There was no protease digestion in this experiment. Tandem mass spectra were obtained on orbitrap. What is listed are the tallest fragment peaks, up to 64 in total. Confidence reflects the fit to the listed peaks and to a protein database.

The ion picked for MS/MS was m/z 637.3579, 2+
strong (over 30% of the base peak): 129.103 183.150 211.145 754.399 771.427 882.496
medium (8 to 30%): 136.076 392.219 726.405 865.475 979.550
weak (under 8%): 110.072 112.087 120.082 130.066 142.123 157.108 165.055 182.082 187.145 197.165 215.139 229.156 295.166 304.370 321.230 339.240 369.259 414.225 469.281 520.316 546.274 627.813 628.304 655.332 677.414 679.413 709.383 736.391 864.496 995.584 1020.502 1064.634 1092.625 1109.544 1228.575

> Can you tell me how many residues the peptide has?
Number of residues: 11.

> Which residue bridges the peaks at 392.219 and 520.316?
The residue matching the gap of 128.097 is lysine (K), residue mass 128.095.

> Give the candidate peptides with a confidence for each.
RWAPGSVKPIY [firm]

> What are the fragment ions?
182.082  y1 +Y
295.166  y2 +I
392.219  y3 +P
520.316  y4 +K
414.225  b3 +RWA
655.332  b6 +PGS
754.399  b7 +V
882.496  b8 +K
979.550  b9 +P
1092.625  b10 +I
736.391  b7-H2O
865.475  b8-NH3
726.405  a7
1064.634  a10
183.150  internal-PI-CO
211.145  internal-PI
339.240  internal-KPI
469.281  internal-PGSVK
112.087  imm(R-NH3)
136.076  imm(Y)

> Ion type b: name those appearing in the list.
b3, b6, b7, b8, b9 and b10.